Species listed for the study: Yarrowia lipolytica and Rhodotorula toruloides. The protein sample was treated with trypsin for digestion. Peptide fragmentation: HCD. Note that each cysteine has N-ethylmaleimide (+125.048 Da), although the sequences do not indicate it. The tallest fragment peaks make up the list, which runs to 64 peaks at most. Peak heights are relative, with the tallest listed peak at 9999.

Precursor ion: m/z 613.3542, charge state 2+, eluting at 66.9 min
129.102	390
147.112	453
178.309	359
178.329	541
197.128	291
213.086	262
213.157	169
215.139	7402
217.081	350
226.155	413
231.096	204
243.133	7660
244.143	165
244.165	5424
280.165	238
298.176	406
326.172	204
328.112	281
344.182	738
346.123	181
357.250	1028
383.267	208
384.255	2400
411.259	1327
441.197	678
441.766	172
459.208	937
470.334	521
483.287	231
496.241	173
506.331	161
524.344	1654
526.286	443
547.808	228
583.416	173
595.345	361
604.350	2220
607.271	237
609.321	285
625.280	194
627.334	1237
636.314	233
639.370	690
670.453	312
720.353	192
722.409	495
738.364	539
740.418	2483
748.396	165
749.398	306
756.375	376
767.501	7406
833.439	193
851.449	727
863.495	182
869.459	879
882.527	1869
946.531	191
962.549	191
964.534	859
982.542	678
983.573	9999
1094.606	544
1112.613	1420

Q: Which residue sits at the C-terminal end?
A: Lysine (K).

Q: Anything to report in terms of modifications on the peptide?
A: No, none to report.

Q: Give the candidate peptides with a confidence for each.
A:
1. LETDPSILIPK: very high

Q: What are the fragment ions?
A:
mz,ion
983.573,y(9)
243.133,b(2)
767.501,y(7)
215.139,a(2)
244.165,y(2)
384.255,y(7) 2+
604.350,p-H2O 2+
882.527,y(8)
524.344,int(PSILI)
1112.613,y(10)
411.259,int(PSIL)
357.250,y(3)
459.208,b(4)
869.459,b(8)
964.534,b(9)-H2O
344.182,b(3)
851.449,b(8)-H2O
441.197,b(4)-H2O
982.542,b(9)
1094.606,y(10)-H2O
738.364,b(7)-H2O
470.334,y(4)
147.112,y(1)
226.155,y(2)-H2O
298.176,int(PSI)
129.102,y(1)-H2O
756.375,b(7)
217.081,int(TD)
670.453,y(6)
328.112,int(ETD-H2O)
213.086,int(DP)
280.165,int(PSI-H2O)
483.287,y(9)-H2O 2+
547.808,y(10)-H2O 2+
231.096,int(ET)
326.172,b(3)-H2O
625.280,b(6)-H2O
346.123,int(ETD)
583.416,y(5)
441.766,y(8) 2+